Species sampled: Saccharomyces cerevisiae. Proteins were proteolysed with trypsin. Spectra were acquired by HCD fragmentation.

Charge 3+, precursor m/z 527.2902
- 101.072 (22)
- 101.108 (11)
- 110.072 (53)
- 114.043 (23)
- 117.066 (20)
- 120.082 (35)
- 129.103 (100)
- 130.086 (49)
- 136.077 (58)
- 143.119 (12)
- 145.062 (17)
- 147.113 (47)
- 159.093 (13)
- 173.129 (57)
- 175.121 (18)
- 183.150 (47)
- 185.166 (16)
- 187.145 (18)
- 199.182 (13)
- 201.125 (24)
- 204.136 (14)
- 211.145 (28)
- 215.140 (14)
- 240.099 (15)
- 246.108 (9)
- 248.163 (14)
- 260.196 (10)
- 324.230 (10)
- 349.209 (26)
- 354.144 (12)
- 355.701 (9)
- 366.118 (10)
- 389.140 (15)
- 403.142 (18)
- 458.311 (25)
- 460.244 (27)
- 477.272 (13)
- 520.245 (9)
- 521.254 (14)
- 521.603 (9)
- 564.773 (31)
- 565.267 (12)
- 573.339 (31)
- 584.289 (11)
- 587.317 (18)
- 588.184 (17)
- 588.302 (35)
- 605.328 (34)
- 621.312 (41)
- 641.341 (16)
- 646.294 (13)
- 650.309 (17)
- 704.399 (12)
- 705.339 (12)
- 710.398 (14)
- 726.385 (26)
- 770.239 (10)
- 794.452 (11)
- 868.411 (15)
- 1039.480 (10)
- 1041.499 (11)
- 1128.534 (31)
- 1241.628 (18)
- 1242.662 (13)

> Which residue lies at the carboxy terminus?
Arginine (R).

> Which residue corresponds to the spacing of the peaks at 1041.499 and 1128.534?
The two peaks differ by 87.035; this matches serine (S), residue mass 87.032.

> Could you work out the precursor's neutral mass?
1578.849 Da, calculated as (m/z − 1.00728) × 3.

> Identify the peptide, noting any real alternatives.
{"KPILSSEDHDVIAR": "99%"}

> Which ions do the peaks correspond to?
Imm-H at 110.072, y11^2+ at 621.312, y10^2+ at 564.773, y5 at 573.339, y10 at 1128.534, y13^2+ at 726.385, y4 at 458.311, y11 at 1241.628, y1 at 175.121, y6 at 710.398, y9^2+ at 521.254, a1 at 101.108, y9 at 1041.499, int. PIL at 324.230, y6^2+ at 355.701